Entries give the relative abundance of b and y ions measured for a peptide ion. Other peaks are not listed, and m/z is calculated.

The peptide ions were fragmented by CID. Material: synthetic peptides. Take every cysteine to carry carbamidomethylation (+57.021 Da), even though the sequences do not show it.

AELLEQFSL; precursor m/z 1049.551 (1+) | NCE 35
314.171 | 0.01 (b3)
427.255 | 0.03 (b4)
494.261 | 0.08 (y4)
556.298 | 0.07 (b5)
623.304 | 0.07 (y5)
684.356 | 0.22 (b6)
736.388 | 0.05 (y6)
831.425 | 1.00 (b7)
849.472 | 0.11 (y7)
918.457 | 0.60 (b8)
978.514 | 0.04 (y8)

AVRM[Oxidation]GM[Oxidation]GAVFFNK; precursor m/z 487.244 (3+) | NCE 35
147.113 | 0.03 (y1)
171.113 | 0.06 (b2)
204.616 | 0.01 (y3^2+)
261.156 | 0.06 (y2)
278.150 | 0.03 (y4^2+)
327.214 | 0.15 (b3)
339.657 | 0.15 (b6^2+)
363.203 | 0.01 (y6^2+)
368.167 | 0.12 (b7^2+)
391.713 | 0.04 (y7^2+)
403.686 | 1.00 (b8^2+)
408.224 | 0.21 (y3)
453.220 | 0.57 (b9^2+)
465.231 | 0.09 (y8^2+)
474.249 | 0.07 (b4)
526.754 | 0.12 (b10^2+)
531.271 | 0.05 (b5)
555.293 | 0.82 (y4)
567.260 | 0.04 (y10^2+)
600.289 | 0.09 (b11^2+)
645.310 | 0.73 (y11^2+)
654.361 | 0.93 (y5)
657.310 | 0.09 (b12^2+)
678.306 | 0.08 (b6)
694.844 | 0.08 (y12^2+)
725.398 | 0.07 (y6)
735.328 | 0.04 (b7)
782.420 | 0.28 (y7)
806.365 | 0.20 (b8)
905.433 | 0.05 (b9)

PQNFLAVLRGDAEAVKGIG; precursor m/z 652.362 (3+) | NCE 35
226.119 | 0.11 (b2)
246.145 | 0.01 (y3)
340.162 | 0.07 (b3)
374.240 | 0.08 (y4)
458.740 | 0.04 (y10^2+)
473.308 | 0.04 (y5)
487.230 | 0.07 (b4)
520.306 | 0.04 (b9^2+)
536.791 | 0.06 (y11^2+)
544.345 | 0.06 (y6)
548.817 | 0.03 (b10^2+)
593.333 | 0.13 (y12^2+)
600.314 | 0.21 (b5)
606.330 | 0.15 (b11^2+)
641.849 | 0.11 (b12^2+)
642.867 | 0.05 (y13^2+)
671.351 | 0.04 (b6)
673.388 | 0.02 (y7)
678.386 | 0.16 (y14^2+)
706.370 | 0.18 (b13^2+)
734.928 | 0.30 (y15^2+)
741.889 | 0.39 (b14^2+)
744.425 | 0.09 (y8)
770.420 | 0.04 (b7)
791.423 | 0.34 (b15^2+)
808.462 | 0.23 (y16^2+)
855.470 | 0.07 (b16^2+)
859.452 | 0.02 (y9)
865.483 | 1.00 (y17^2+)
883.504 | 0.07 (b8)
916.473 | 0.02 (y10)
929.513 | 0.20 (y18^2+)
940.523 | 0.02 (b18^2+)
1039.605 | 0.03 (b9)
1096.626 | 0.02 (b10)

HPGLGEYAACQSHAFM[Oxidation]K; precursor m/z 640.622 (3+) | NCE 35
235.119 | 0.24 (b2)
294.148 | 0.04 (y2)
325.160 | 0.04 (y5^2+)
368.676 | 0.04 (y6^2+)
377.680 | 0.01 (b7^2+)
405.224 | 0.02 (b4)
413.198 | 0.01 (b8^2+)
432.705 | 0.01 (y7^2+)
441.217 | 0.06 (y3)
448.717 | 0.05 (b9^2+)
512.254 | 0.12 (y4)
528.732 | 0.02 (b10^2+)
548.239 | 0.09 (y9^2+)
583.758 | 0.06 (y10^2+)
591.289 | 0.05 (b6)
592.761 | 0.02 (b11^2+)
636.277 | 0.01 (b12^2+)
649.313 | 0.02 (y5)
665.289 | 0.07 (y11^2+)
704.807 | 0.02 (b13^2+)
736.345 | 0.11 (y6)
740.325 | 0.05 (b14^2+)
754.352 | 0.02 (b7)
758.321 | 0.07 (y13^2+)
813.860 | 0.05 (b15^2+)
814.863 | 0.17 (y14^2+)
825.389 | 0.04 (b8)
843.374 | 1.00 (y15^2+)
864.403 | 0.06 (y7)
887.377 | 0.12 (b16^2+)
891.901 | 0.57 (y16^2+)
896.426 | 0.12 (b9)
1024.434 | 0.04 (y8)
1095.471 | 0.02 (y9)